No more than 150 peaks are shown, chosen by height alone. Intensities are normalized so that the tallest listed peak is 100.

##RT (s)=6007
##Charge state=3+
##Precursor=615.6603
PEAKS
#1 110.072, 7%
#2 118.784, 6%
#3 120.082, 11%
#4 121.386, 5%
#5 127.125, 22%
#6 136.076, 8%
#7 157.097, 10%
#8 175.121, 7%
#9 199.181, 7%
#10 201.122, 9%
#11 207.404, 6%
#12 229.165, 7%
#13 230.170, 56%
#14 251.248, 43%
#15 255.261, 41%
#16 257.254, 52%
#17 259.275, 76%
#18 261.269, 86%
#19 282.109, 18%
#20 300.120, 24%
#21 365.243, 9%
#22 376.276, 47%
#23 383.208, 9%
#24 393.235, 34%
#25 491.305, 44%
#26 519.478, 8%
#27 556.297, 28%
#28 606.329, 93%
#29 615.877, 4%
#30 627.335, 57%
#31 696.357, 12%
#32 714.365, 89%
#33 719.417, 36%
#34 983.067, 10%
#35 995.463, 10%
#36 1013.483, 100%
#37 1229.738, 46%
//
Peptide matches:
* [TMT6plex]-YYASPSDLLDDK[TMT6plex], almost certain
Monoisotopic mass: 1843.9609 Da
Precursor error: -1.0 ppm
Bonds covered: 9 of 11
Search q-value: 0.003
Source protein: Mediator of RNA polymerase II transcription subunit 1 (Med1, Q925J9)
Location: 224-235
Measured neutral mass: 1843.959 Da
Residues the ladder does not order: P5-D7
Interpreted peaks: 127.125 = tag reporter, 136.076 = imm. Y, 230.170 = cleaved tag, 282.109 = internal PSD-H2O, 300.120 = internal PSD, 365.243 = a1, 376.276 = y1, 393.235 = b1, 491.305 = y2, 556.297 = b2, 606.329 = y3, 627.335 = b3, 696.357 = b4-H2O, 714.365 = b4, 719.417 = y4, 995.463 = b7-H2O, 1013.483 = b7

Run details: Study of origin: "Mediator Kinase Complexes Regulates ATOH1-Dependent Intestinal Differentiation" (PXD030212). Biological source: Mus musculus. Conditions of this sample: material: small intestinal organoids. The peptides come from proteins digested with trypsin. Which instrument? Orbitrap Exploris 480.